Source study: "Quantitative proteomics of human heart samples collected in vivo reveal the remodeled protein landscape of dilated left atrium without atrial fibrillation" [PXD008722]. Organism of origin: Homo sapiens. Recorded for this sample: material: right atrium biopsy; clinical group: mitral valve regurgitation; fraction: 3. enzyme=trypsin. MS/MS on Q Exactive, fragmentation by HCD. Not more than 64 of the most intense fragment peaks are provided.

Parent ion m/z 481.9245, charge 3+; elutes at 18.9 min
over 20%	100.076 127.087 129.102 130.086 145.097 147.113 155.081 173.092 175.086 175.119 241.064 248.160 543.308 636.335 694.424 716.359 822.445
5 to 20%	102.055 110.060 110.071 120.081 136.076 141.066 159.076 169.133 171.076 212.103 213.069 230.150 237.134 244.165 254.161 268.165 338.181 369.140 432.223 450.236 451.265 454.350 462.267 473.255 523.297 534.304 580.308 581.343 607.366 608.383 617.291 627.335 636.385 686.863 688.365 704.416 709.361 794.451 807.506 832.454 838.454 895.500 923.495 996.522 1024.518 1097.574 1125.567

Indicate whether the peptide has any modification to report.
Yes. Reportable: oxidation on W11.

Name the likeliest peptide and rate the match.
1) ATGEPRPTAIW[Oxidation]TK (90%)

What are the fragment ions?
102.055: immonium E
129.102: y1-H2O
130.086: y1-NH3
145.097: a2
147.113: y1
155.081: b2-H2O
173.092: b2
212.103: b3-H2O
230.150: y2-H2O
248.160: y2
432.223: y3-H2O
450.236: y3
523.297: int. PRPTA
534.304: y9-H2O++
543.308: y9++
627.335: y11-H2O++
636.335: y11++
636.385: int. PRPTAI
686.863: y12++
709.361: b7
832.454: y7